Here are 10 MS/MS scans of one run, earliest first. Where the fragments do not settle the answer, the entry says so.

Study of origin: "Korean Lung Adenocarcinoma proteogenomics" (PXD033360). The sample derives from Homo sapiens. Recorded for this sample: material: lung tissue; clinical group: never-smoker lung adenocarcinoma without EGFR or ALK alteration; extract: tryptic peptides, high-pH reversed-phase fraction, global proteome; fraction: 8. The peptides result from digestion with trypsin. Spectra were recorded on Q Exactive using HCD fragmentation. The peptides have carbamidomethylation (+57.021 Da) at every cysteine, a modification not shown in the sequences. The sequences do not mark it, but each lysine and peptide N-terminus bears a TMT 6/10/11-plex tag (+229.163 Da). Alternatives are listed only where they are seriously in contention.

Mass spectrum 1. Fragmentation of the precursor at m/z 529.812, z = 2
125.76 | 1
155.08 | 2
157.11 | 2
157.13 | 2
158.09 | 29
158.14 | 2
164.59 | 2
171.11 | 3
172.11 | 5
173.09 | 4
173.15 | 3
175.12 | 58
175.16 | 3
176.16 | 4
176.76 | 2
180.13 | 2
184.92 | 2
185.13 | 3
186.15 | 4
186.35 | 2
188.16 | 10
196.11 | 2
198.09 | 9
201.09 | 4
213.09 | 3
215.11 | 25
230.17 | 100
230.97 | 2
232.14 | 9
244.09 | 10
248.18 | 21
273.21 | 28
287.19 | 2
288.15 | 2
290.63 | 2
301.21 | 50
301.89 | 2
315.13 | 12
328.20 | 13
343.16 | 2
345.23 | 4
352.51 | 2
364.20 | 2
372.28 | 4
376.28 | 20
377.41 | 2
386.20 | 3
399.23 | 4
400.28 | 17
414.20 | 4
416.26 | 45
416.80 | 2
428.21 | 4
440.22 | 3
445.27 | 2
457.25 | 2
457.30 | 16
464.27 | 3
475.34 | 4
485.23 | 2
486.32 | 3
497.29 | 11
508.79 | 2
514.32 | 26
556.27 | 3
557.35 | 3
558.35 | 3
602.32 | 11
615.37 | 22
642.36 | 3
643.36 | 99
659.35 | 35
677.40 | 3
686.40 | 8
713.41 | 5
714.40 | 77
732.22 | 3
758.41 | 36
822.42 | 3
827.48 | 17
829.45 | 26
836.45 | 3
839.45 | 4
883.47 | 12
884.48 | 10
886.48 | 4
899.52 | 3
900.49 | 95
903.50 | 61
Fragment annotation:
y1 +R	175.12
y2 +G	232.14
y3 +L	345.23
y4 +A	416.26
y6 +GE	602.32
y7 +G	659.35
y8 +V	758.41
b1 +A	301.21
b2 +V	400.28
b3 +G	457.30
b4 +G	514.32
b5 +E	643.36
b6 +A	714.40
b7 +L	827.48
y1-H2O	157.11
y1-NH3	158.09
y2-NH3	215.11
y3-NH3	328.20
y4-NH3	399.23
a1	273.21
a2	372.28
a4	486.32
a5	615.37
a6	686.40
int. AL-CO	157.13
int. LG	171.11
int. EA-CO	173.09
int. AL	185.13
int. EA	201.09
int. GGE	244.09
int. GGEA	315.13
int. VGGE	343.16
cleaved tag	230.17
Assignment: AVGGEALGR
Reliability: high, 99%
PTMs: only the fixed ones
Chemical formula: C42[13C]4H80N13[15N]O14
Theoretical neutral mass: 1057.6083 Da
Share of listed intensity explained: 66%
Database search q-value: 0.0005

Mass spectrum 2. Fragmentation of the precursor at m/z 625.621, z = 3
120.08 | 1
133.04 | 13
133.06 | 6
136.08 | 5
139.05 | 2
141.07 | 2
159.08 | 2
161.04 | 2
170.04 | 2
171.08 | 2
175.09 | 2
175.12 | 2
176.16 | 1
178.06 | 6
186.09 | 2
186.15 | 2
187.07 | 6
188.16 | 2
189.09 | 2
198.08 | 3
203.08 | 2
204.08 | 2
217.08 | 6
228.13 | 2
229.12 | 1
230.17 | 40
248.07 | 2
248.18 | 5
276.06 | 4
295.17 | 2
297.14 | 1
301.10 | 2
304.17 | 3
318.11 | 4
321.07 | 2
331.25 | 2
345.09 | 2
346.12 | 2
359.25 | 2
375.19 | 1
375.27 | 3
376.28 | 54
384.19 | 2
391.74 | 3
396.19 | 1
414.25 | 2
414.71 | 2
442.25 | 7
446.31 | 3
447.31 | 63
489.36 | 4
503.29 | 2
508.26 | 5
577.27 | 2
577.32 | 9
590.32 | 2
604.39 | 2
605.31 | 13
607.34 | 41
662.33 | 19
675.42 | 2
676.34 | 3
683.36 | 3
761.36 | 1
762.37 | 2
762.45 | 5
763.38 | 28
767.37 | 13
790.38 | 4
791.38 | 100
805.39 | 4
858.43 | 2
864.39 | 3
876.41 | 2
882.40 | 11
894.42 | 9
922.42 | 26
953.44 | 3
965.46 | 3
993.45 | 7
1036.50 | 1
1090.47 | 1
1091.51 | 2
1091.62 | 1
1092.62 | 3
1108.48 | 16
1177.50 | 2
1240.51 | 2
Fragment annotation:
y1 +K	376.28
y2 +A	447.31
y3 +C	607.34
y3(2+)	304.17
y4 +C	767.37
y4(2+)	384.19
y5 +D	882.40
y6 +A	953.44
b2 +E(-h2o)T	442.25
b3 +Y	605.31
b4 +G	662.33
b5 +E	791.38
b6 +M	922.42
b7 +A	993.45
b8 +D	1108.48
y1-NH3	359.25
y3-NH3	590.32
y5-H2O	864.39
b8-H2O	1090.47
a2	414.25
a3	577.32
a5	763.38
a6	894.42
a7	965.46
int. GE-CO	159.08
int. MA-CO	175.09
int. GE	187.07
int. MA	203.08
int. DC-CO	248.07
int. DC	276.06
int. GEM	318.11
int. CC	321.07
immonium C(cam)	133.04
immonium Y	136.08
cleaved tag	230.17
Assignment: E(-h2o)TYGEMADCCAK
Reliability: medium, 65%
Other contenders: ET(-h2o)YGEMADCCAK, very low, 20%
Localization is not certain.

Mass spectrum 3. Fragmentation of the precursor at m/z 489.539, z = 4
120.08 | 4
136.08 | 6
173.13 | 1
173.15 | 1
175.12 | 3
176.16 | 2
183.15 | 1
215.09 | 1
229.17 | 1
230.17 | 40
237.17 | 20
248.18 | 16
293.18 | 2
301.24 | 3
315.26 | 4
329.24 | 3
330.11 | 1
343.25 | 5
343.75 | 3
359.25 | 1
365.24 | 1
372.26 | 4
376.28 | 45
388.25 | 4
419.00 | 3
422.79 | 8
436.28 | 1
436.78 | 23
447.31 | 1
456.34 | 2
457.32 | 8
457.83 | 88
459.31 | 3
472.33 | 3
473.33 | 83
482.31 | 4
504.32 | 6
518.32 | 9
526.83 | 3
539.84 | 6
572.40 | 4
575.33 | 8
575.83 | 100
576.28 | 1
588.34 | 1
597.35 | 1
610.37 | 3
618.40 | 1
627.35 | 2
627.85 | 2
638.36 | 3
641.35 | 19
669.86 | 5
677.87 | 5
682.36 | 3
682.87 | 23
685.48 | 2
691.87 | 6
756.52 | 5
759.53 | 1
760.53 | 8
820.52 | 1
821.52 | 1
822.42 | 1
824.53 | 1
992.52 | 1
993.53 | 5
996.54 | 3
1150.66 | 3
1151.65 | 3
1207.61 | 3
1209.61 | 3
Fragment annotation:
y1 +K	376.28
y2 +P	473.33
y2(2+)	237.17
y3 +V	572.40
b1 +V	329.24
b2(2+) +K	343.75
b3(2+) +G	372.26
b4(2+) +E	436.78
b5(2+) +Y	518.32
b6 +D	1150.66
b6(2+)	575.83
b7(2+) +M	641.35
b8(2+) +T	691.87
y1-NH3	359.25
b8-H2O(2+)	682.87
a1	301.24
immonium Y	136.08
cleaved tag	230.17
b6 M+1	1151.65
Assignment: VKGEYDMTVPK at M+1
Reliability: high, 99%
PTMs: only the fixed ones
Chemical formula: C80[13C]12H151N16[15N]3O24S
Theoretical neutral mass: 1953.1214 Da
Share of listed intensity explained: 61%
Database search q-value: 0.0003

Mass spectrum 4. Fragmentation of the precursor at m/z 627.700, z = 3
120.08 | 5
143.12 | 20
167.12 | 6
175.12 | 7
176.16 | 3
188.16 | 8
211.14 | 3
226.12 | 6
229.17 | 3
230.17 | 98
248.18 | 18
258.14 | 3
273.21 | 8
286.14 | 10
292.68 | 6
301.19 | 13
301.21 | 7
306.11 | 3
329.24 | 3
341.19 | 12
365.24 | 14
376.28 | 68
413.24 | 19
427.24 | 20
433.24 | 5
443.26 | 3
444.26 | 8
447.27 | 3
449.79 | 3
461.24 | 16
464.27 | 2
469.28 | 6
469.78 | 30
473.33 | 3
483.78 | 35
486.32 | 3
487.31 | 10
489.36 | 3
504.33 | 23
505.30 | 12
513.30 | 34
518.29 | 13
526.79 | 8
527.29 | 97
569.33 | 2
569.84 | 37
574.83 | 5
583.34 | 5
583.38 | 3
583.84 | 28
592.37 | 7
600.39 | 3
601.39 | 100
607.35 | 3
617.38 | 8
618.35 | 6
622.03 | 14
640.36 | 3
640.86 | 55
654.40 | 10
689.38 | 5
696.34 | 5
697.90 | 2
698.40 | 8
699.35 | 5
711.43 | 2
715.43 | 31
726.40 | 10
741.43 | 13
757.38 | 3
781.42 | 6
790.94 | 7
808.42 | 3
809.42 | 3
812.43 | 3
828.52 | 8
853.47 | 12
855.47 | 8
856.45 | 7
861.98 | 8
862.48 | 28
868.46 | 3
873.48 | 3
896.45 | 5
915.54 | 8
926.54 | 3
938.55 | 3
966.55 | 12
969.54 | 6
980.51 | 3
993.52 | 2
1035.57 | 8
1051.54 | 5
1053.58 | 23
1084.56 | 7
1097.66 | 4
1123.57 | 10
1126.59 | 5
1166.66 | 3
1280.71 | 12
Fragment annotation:
y1 +K	376.28
y2 +Q	504.33
y3 +P	601.39
y3(2+)	301.19
y4 +N	715.43
y5 +L	828.52
y11(3+)	527.29
b1 +A	301.21
b7(2+)	526.79
b8(2+) +L	583.34
b9(2+) +N	640.36
y2-H2O	486.32
y2-NH3	487.31
y3-H2O	583.38
y3-NH3(2+)	292.68
y4-NH3	698.40
a1	273.21
cleaved tag	230.17
b8(2+) M+1	583.84
b9(2+) M+1	640.86
Assignment: ARHTLDELNPQK at M+1
Reliability: high, 98%
PTMs: only the fixed ones
Chemical formula: C76[13C]8H140N22[15N]2O24
Theoretical neutral mass: 1879.0681 Da
Share of listed intensity explained: 46%
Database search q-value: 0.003

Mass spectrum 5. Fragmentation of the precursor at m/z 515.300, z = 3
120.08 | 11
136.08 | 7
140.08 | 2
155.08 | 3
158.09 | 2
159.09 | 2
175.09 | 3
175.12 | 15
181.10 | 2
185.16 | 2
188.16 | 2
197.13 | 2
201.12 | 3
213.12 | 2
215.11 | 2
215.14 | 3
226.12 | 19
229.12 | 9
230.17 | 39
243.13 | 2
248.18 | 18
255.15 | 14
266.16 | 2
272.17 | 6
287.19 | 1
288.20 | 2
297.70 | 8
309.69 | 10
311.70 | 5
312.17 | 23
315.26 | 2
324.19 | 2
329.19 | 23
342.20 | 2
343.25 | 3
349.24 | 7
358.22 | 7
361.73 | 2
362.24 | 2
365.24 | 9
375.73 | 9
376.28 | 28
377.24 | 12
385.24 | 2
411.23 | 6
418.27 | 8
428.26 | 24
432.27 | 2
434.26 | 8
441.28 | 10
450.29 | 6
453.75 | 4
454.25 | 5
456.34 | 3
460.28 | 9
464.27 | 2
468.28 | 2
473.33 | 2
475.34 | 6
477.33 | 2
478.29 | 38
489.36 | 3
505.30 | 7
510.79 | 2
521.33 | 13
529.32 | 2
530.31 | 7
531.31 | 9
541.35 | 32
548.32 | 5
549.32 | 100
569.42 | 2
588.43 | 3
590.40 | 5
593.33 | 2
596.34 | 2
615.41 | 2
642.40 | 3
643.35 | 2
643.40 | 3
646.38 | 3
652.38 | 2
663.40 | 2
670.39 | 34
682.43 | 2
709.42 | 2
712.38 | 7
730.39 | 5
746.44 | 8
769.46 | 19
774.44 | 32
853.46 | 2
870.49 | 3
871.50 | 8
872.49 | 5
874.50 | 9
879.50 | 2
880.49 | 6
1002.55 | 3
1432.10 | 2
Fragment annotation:
y1 +R	175.12
y2 +P	272.17
y3 +G	329.19
y4 +V	428.26
y5 +L	541.35
y6 +E	670.39
y7 +V	769.46
b1 +F	377.24
b2 +T	478.29
b3 +A	549.32
b4 +P	646.38
b5 +Q	774.44
b7 +VE	1002.55
y1-NH3	158.09
y2-NH3	255.15
y3-NH3	312.17
y4-NH3	411.23
y6-H2O	652.38
y8-H2O	879.50
y8-NH3	880.49
b2-H2O	460.28
b3-H2O	531.31
a1	349.24
a2	450.29
a3	521.33
a5	746.44
int. GP	155.08
int. VE-CO	201.12
int. EL-CO	215.14
int. PQ	226.12
int. VE	229.12
int. EL	243.13
int. VEL-H2O	324.19
int. VEL	342.20
immonium F	120.08
cleaved tag	230.17
Assignment: FTAPQVELVGPR at M+1
Reliability: high, 99%
PTMs: only the fixed ones
Chemical formula: C68[13C]4H116N17[15N]O19
Theoretical neutral mass: 1541.8769 Da
Share of listed intensity explained: 65%
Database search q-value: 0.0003

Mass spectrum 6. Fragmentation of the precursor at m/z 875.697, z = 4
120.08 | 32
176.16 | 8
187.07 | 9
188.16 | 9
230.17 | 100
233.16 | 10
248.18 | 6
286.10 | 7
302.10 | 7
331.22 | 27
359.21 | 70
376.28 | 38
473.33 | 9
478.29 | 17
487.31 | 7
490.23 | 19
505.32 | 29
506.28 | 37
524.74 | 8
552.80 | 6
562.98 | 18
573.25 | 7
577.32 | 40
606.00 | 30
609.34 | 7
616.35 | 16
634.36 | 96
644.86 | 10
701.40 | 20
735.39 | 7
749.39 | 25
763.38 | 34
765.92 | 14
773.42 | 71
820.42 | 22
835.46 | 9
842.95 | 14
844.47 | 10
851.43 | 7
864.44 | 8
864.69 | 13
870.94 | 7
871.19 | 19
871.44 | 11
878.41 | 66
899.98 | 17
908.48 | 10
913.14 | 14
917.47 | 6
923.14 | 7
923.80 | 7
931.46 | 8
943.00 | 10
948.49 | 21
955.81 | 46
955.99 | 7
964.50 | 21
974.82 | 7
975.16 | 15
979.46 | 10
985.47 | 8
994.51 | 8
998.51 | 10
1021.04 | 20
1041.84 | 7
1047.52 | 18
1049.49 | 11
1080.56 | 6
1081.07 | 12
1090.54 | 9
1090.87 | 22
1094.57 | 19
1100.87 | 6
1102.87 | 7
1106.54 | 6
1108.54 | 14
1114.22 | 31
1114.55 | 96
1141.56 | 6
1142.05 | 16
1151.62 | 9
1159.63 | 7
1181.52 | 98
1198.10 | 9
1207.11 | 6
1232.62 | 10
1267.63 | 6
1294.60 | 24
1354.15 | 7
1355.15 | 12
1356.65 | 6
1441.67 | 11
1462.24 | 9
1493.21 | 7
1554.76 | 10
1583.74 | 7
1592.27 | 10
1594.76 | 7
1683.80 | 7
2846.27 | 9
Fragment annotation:
y1 +K	376.28
y2 +E	505.32
y3 +E	634.36
y4 +D	749.39
y5 +A	820.42
y6 +Q	948.49
y7(2+) +R	552.80
y8(2+) +L	609.34
y9(2+) +A	644.86
y10(2+) +I	701.40
y11(2+) +E	765.92
y12(3+) +R	562.98
y13(3+) +E	606.00
y17(2+)	1159.63
y17(3+)	773.42
y23(3+)	974.82
y24(3+) +A	998.51
y25(3+) +F	1047.52
b1 +E	359.21
b2 +F	506.28
b3 +A	577.32
b5 +GE	763.38
b6 +D	878.41
b7 +T	979.46
b9 +SD	1181.52
b10 +L	1294.60
b11 +F	1441.67
b12 +L	1554.76
b13 +E	1683.80
b16(2+) +ERE	1049.49
b18(2+) +IA	1141.56
b19(2+) +L	1198.10
b22(3+) +RQA	917.47
b23(3+) +D	955.81
b25(3+) +EE	1041.84
y2-H2O	487.31
y3-H2O	616.35
y6-NH3	931.46
y12-NH3(2+)	835.46
y13-NH3(2+)	899.98
y14-NH3(2+)	964.50
y15-NH3(2+)	1021.04
y16-NH3(2+)	1094.57
b20-NH3(2+)	1267.63
a1	331.22
a2	478.29
a5	735.39
precursor-H2O(4+)	870.94
precursor-NH3(4+)	871.19
int. GE	187.07
int. GED	302.10
immonium F	120.08
cleaved tag	230.17
precursor-NH3(4+) M+1	871.44
y23(3+) M+1	975.16
b18(2+) M+1	1142.05
Assignment: EFAGEDTSDLFLEEREIALRQADEEK at M+1
Reliability: high, 99%
PTMs: only the fixed ones
Chemical formula: C146[13C]8H242N36[15N]2O54
Theoretical neutral mass: 3497.7568 Da
Share of listed intensity explained: 72%
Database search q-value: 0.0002

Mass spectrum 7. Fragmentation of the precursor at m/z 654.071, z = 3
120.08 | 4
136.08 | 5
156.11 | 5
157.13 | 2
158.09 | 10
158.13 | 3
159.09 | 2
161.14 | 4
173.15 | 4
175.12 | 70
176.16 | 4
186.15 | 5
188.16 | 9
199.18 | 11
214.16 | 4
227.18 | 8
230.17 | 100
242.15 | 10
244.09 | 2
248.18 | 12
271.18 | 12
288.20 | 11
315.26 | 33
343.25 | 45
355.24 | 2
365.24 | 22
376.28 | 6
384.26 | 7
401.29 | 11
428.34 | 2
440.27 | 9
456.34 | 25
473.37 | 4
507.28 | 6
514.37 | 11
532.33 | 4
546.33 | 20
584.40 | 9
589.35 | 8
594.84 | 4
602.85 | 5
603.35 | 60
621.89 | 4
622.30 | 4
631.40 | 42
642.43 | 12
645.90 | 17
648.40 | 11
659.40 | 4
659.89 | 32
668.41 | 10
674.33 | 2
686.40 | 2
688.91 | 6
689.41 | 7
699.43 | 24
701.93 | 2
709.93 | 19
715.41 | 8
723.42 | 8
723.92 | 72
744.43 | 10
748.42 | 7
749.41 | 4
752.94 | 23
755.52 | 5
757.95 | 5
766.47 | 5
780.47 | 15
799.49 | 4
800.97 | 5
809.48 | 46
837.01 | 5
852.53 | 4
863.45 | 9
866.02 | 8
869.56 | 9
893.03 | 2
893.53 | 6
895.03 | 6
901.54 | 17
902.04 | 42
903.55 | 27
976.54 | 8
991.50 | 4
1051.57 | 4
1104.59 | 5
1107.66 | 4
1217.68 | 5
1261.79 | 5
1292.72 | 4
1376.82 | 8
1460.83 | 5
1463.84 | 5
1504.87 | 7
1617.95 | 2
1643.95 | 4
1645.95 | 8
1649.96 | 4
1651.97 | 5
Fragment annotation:
y1 +K	376.28
y7	1261.79
y7(2+)	631.40
y8 +D	1376.82
y8(2+)	688.91
y9 +Q	1504.87
y9(2+)	752.94
y10 +L	1617.95
y10(2+)	809.48
b1 +I	343.25
b2 +L	456.34
b3 +Q	584.40
b4 +D	699.43
y9-NH3(2+)	744.43
y10-NH3(2+)	800.97
b8-NH3(2+)	668.41
a1	315.26
a2	428.34
precursor-NH3(3+)	648.40
cleaved tag	230.17
y8(2+) M+1	689.41
Assignment: ILQDKLNS(-h2o)TMK
Reliability: low, 50%
Other contenders: ILQDKLNST(-h2o)MK, very low, 20%
Localization is not certain.

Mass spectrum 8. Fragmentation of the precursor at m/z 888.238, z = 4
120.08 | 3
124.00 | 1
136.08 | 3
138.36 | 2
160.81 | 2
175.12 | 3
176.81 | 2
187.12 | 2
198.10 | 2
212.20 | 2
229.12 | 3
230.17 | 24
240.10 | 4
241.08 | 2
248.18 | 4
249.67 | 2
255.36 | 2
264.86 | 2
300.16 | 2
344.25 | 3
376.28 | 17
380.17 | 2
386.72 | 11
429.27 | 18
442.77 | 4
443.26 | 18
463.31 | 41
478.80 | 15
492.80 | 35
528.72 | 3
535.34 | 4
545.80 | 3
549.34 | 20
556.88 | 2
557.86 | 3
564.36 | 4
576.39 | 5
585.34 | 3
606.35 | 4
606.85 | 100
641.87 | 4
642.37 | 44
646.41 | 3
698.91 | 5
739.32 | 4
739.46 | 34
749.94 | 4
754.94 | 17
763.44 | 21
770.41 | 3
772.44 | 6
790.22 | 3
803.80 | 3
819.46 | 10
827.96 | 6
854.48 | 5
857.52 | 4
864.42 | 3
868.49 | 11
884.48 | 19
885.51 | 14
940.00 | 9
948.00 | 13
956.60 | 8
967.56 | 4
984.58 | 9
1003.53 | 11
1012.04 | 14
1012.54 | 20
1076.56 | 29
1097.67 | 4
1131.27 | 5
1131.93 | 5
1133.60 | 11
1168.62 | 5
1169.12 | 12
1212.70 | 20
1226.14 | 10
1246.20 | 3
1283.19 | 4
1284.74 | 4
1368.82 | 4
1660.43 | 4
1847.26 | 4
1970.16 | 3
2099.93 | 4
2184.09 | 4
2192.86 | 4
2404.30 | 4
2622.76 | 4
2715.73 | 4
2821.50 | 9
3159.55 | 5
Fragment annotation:
y1 +K	376.28
y2 +S	463.31
y3 +I	576.39
y4 +Y	739.46
y5 +D	854.48
y11(2+)	754.94
y12(2+) +E	819.46
y14(2+) +QE	948.00
y15(2+) +Q	1012.04
y16(2+) +E	1076.56
y18(2+) +AL	1168.62
y19(2+) +D	1226.14
b5	772.44
b5(2+)	386.72
b6 +I	885.51
b6(2+)	443.26
b7 +V	984.58
b7(2+)	492.80
b8 +L	1097.67
b8(2+)	549.34
b9 +D	1212.70
b9(2+)	606.85
b10(2+) +A	642.37
b11(2+) +L	698.91
b12(2+) +E	763.44
y15-NH3(2+)	1003.53
b6-NH3	868.49
b7-NH3	967.56
a6	857.52
int. LD	229.12
int. LDA	300.16
immonium Y	136.08
cleaved tag	230.17
y15(2+) M+1	1012.54
y18(2+) M+1	1169.12
Assignment: RTPMGIVLDALEQQEEGINRLTDYISK at M+2
Reliability: high, 99%
PTMs: only the fixed ones
Chemical formula: C149[13C]8H261N39[15N]2O49S
Theoretical neutral mass: 3546.9122 Da
Share of listed intensity explained: 70%
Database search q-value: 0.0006

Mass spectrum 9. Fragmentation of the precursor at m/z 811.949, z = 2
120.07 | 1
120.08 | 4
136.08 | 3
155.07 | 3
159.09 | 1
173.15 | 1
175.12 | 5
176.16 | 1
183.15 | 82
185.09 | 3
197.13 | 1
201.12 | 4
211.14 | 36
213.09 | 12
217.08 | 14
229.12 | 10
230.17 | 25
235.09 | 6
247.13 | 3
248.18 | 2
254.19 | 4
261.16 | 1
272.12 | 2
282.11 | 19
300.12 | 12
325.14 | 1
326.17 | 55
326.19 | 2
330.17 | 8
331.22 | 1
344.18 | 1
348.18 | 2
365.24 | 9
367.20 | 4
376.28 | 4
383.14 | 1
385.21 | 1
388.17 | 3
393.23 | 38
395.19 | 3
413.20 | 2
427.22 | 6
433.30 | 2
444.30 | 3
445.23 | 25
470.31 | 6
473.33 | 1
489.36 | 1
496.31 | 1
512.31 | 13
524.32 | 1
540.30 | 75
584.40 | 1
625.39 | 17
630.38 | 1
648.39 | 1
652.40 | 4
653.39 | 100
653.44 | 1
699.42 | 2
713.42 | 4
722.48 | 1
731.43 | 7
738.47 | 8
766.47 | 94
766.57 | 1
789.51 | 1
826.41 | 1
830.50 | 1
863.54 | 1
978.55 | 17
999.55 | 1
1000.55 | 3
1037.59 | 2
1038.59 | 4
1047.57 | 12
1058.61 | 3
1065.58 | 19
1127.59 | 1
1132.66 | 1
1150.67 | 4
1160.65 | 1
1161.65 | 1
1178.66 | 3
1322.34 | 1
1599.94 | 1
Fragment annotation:
y1 +T	120.07
y2 +D	235.09
y3 +L	348.18
y4 +P	445.23
b1 +Y	393.23
b2 +F	540.30
b3 +I	653.39
b4 +L	766.47
b6 +PD	978.55
b7 +S	1065.58
b8 +L	1178.66
y2-H2O	217.08
y3-H2O	330.17
y4-H2O	427.22
b7-H2O	1047.57
b8-H2O	1160.65
a1	365.24
a2	512.31
a3	625.39
a4	738.47
a7	1037.59
a8	1150.67
int. LP-CO	183.15
int. PD-CO	185.09
int. SL	201.12
int. LP	211.14
int. PD	213.09
int. LD	229.12
int. FI	261.16
int. PDS-H2O	282.11
int. PDS	300.12
int. LPD	326.17
int. LPDS	413.20
immonium F	120.08
immonium Y	136.08
cleaved tag	230.17
b8-H2O M+1	1161.65
Assignment: YFILPDSLPLDT
Reliability: high, 99%
PTMs: only the fixed ones
Chemical formula: C75[13C]4H120N13[15N]O22
Theoretical neutral mass: 1621.8806 Da
Share of listed intensity explained: 88%
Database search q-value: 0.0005

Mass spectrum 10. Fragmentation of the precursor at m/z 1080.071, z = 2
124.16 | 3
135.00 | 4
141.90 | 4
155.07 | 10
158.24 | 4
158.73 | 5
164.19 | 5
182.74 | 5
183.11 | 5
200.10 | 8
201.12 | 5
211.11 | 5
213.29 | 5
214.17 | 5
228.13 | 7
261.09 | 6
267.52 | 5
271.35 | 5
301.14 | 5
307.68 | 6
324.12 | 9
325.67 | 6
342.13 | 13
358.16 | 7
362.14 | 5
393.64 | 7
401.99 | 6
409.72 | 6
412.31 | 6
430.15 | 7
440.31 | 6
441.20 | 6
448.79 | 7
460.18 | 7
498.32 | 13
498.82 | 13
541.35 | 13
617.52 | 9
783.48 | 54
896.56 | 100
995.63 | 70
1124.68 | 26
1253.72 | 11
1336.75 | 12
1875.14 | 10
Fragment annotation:
b2 +PL	440.31
b3 +T	541.35
b5 +LE	783.48
b6 +L	896.56
b7 +V	995.63
b8 +E	1124.68
b9 +E	1253.72
y3-H2O	358.16
b10-H2O	1336.75
a2	412.31
int. TV-H2O	183.11
int. QA	200.10
int. TV	201.12
int. VQ	228.13
int. ME	261.09
int. QAME	460.18
Assignment: PLTLELVEETVQAMEVE
Reliability: fairly high, 90%
PTMs: only the fixed ones
Chemical formula: C92[13C]4H160N19[15N]O33S
Theoretical neutral mass: 2158.1282 Da
Share of listed intensity explained: 64%
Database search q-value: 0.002